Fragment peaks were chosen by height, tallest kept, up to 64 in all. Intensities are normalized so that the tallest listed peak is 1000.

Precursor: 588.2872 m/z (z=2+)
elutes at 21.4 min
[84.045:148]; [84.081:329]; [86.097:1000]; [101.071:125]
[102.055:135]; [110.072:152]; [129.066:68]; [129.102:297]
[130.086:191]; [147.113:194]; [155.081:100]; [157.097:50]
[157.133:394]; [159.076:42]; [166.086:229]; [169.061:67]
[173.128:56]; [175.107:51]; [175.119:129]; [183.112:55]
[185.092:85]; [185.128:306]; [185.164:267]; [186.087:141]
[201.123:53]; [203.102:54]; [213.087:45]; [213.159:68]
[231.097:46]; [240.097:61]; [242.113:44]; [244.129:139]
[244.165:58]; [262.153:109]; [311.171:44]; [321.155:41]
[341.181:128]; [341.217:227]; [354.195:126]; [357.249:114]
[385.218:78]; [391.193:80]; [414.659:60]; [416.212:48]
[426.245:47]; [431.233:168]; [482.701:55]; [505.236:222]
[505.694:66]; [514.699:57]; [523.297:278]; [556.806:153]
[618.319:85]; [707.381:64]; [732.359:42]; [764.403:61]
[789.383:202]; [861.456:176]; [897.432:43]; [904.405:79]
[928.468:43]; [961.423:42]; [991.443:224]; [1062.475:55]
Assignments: 175.119: y1, 391.193: y3, 505.236: y4, 618.319: y5, 732.359: y6, 789.383: y7, 904.405: y8, 991.443: y9, 1062.475: y10, 185.128: b2, 157.133: a2, 244.165: a3, 84.045: imm E-18, 86.097: imm L/I, 102.055: imm E
Plausible peptides:
1. LASDGNINSER, probability 99%
Formula: C46H78N16O20; Intensity explained: 38%; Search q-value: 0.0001; Protein: Spectrin beta chain (SPTBN1, A0A671UE01); Residues: 1237-1247; Taxon: Sparus aurata; Precursor neutral mass: 1174.560 Da; Residues whose order the peaks leave open: S9-E10

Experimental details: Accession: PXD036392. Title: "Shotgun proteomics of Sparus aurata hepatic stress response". Sample species: Sparus aurata. Proteins were subjected to digestion with trypsin. Spectrometer: Q Exactive.